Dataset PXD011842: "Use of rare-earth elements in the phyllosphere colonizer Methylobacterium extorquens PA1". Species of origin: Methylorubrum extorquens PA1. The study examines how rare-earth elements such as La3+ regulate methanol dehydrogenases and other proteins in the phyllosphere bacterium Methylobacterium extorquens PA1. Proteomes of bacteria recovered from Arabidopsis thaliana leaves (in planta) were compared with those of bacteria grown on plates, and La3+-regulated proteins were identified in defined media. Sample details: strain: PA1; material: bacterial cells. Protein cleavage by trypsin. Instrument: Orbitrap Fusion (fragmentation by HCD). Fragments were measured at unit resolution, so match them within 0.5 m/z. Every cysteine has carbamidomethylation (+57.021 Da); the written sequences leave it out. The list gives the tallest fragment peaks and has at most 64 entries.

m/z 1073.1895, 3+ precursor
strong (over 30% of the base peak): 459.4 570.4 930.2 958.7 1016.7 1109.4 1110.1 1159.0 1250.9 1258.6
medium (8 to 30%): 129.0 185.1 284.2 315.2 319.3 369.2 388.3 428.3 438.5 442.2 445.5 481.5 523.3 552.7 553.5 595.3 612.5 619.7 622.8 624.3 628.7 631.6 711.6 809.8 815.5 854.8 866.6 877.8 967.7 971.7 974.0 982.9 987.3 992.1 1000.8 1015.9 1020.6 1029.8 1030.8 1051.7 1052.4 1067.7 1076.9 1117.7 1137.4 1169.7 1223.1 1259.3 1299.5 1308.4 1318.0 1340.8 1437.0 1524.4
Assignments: no ion series assigned
Interpretation: unidentified
Measured neutral mass: 3216.547 Da